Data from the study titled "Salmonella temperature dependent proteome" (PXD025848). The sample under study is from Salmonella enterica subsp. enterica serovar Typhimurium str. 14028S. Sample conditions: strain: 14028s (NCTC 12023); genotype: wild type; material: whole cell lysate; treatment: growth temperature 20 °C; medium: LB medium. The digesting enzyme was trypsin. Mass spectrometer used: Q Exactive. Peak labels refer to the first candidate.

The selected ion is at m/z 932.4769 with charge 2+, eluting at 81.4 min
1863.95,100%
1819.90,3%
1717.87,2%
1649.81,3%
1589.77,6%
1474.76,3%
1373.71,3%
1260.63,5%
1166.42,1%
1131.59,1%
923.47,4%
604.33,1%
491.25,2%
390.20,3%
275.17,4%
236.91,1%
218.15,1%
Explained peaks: 218.15 y2 +AK, 275.17 y3 +G, 390.20 y4 +N(+0.98), 491.25 y5 +T, 604.33 y6 +I, 1649.81 y15, 1131.59 b10, 1260.63 b11 +E, 1373.71 b12 +I, 1474.76 b13 +T, 1589.77 b14 +N(+0.98), 923.47 precursor-H2O++, 1863.95 precursor
Candidates:
  TLAEGQRVEFEITN(+0.98)GAK, probable, 90%
Molecular formula: C80H130N22O29; Calculated mass: 1862.9374 Da; Intensity explained: 95%; Cleavages seen: 7 of 16; Neutral mass: 1862.939 Da